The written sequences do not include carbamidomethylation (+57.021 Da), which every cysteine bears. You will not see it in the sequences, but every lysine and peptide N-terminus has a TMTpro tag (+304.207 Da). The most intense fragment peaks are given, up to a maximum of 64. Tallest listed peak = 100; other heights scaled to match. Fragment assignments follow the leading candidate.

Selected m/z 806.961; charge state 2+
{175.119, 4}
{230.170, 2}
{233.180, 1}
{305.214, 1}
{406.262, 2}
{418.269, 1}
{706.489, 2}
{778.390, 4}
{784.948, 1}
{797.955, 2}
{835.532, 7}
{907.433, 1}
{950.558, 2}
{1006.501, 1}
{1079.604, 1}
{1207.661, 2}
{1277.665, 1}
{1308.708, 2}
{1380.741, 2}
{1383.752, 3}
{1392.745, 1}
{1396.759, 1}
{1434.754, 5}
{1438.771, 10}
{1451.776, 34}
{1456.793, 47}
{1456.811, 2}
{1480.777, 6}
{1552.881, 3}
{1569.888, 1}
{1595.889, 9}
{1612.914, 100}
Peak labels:
- y1+, 175.119
- intact tag, 305.214
- b1+, 406.262
- y4++, 418.269
- y3+, 706.489
- b4+, 778.390
- parent-H2O++, 797.955
- y4+, 835.532
- b5+, 907.433
- y5+, 950.558
- b6+, 1006.501
- y6+, 1079.604
- y7+, 1207.661
- parent+, 1612.914
Putative peptide: TQEDEVKR
Confidence: highly likely
PTMs: only the fixed ones
Explained intensity: 50%
Backbone bonds with an ion: 7 of 7
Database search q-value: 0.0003
Protein match: Sec1 family domain-containing protein 1 (SCFD1, A0A9F2NWK7)
Location: 191-198
Taxon: Python bivittatus
Residues the ladder does not order: none

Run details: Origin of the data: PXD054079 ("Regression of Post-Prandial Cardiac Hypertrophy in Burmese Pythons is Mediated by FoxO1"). The origin of the sample is Python bivittatus. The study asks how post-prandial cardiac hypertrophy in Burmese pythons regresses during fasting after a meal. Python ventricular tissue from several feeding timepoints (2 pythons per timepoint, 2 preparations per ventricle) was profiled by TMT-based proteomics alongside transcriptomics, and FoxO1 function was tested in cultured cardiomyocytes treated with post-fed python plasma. Experimental condition: material: heart ventricle tissue; mixed: pooled feeding timepoints (TMT multiplex). Peptides were produced with trypsin as the protease. The peptides were measured on Q Exactive HF-X. Where isotope peaks gave a fragment's charge, it was converted to its singly charged m/z.